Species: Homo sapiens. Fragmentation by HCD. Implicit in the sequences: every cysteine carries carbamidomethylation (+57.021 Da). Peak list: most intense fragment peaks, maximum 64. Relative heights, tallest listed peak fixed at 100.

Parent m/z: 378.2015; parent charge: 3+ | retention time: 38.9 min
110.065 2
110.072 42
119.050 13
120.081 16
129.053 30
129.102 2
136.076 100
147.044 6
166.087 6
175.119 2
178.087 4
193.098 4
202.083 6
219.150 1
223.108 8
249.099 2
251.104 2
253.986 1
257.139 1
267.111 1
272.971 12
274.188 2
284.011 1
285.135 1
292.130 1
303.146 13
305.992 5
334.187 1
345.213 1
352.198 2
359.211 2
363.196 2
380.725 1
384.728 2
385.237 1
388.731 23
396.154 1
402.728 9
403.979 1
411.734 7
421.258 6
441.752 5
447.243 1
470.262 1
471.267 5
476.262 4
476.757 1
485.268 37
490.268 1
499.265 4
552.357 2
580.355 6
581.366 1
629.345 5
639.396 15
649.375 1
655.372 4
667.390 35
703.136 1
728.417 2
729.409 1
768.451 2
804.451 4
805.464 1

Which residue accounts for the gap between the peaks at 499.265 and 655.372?
The residue mass of arginine (R) is 156.101, which matches the gap of 156.107.

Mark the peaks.
110.072 H immonium, 120.081 F immonium, 136.076 Y immonium, 166.087 y1, 202.083 SN internal, 223.108 a2, 251.104 b2, 285.135 y2-H2O, 303.146 y2, 334.187 PVH internal, 384.728 y6^2, 441.752 y7^2, 471.267 SNLR internal, 476.262 y8-H2O^2, 476.757 y8-NH3^2, 485.268 y8^2, 499.265 y4, 655.372 y5, 768.451 y6

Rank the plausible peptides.
YSNLRPVHF
Reliability: 99%

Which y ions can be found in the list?
y1, y2, y4, y5, y6, y7 and y8.